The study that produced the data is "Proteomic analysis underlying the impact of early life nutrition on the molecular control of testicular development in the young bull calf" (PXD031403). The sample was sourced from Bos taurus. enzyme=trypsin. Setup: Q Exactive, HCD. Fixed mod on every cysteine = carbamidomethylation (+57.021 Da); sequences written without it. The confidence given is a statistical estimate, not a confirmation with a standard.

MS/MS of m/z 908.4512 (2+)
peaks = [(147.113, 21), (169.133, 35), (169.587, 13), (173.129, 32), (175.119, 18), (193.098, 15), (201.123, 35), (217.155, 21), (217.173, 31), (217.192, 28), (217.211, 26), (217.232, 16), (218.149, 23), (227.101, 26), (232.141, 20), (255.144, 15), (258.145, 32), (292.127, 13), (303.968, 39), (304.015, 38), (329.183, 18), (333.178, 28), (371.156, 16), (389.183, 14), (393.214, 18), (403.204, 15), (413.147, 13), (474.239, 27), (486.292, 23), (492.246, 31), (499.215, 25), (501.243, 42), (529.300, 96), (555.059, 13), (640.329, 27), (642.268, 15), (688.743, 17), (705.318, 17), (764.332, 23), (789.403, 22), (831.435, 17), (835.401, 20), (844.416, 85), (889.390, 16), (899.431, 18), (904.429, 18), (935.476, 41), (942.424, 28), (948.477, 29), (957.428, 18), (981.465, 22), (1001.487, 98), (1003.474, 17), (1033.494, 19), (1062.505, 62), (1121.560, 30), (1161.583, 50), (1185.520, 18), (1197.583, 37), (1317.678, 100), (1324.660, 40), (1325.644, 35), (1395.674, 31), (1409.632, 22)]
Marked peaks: y1 147.113, a2 173.129, b2 201.123, y2 218.149, b3 258.145, int GYA 292.127, y3 333.178, b4-H2O 403.204, b5-H2O 474.239, b5 492.246, y5 529.300, y6-NH3 640.329, p-H2O^2 899.431, y8 948.477, y9 1062.505, y10 1161.583, y11 1324.660, y12 1395.674
Shortlist:
1) SLGYAYVNYQQPVDAK: 0.99
Modified residues: none
Elemental formula: C83H122N20O26
Precursor error: +2.2 ppm
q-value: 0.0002
Measured neutral mass: 1814.888 Da